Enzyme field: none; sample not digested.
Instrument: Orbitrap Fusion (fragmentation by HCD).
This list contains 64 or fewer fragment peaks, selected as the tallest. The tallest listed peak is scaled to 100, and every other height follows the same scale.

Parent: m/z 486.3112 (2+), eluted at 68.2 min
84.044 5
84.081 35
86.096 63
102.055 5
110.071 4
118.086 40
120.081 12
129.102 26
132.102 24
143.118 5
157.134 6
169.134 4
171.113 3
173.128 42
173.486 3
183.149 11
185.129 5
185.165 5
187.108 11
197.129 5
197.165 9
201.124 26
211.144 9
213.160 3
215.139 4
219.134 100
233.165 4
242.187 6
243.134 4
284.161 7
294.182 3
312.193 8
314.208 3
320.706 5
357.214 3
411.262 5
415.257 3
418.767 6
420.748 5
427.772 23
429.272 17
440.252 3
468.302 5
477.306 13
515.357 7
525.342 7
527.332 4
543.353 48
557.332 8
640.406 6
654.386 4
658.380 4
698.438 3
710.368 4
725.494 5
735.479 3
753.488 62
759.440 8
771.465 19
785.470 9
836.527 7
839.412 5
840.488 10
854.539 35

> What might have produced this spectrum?
KLSTLPITV (prob. 0.99)

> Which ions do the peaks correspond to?
118.09 -> y(1); 219.13 -> y(2); 429.27 -> y(4); 242.19 -> b(2); 543.35 -> b(5); 640.41 -> b(6); 320.71 -> b(6)²⁺; 753.49 -> b(7); 854.54 -> b(8); 427.77 -> b(8)²⁺; 201.12 -> y(2)-H2O; 314.21 -> y(3)-H2O; 411.26 -> y(4)-H2O; 312.19 -> b(3)-NH3; 525.34 -> b(5)-H2O; 735.48 -> b(7)-H2O; 836.53 -> b(8)-H2O; 418.77 -> b(8)-H2O²⁺; 515.36 -> a(5); 725.49 -> a(7); 477.31 -> parent-H2O²⁺; 183.15 -> int(LP-CO); 197.13 -> int(TL-H2O); 211.14 -> int(LP); 215.14 -> int(TL); 415.26 -> int(LSTL); 84.08 -> imm(K-NH3); 86.10 -> imm(L/I)

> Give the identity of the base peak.
Ion: y(2). m/z: 219.134. Corresponds to the last 2 residues (TV), charge 1+.

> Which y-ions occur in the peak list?
y1, y2 and y4.

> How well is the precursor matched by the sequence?
The error is +1.6 ppm, given a calculated m/z of 486.3104.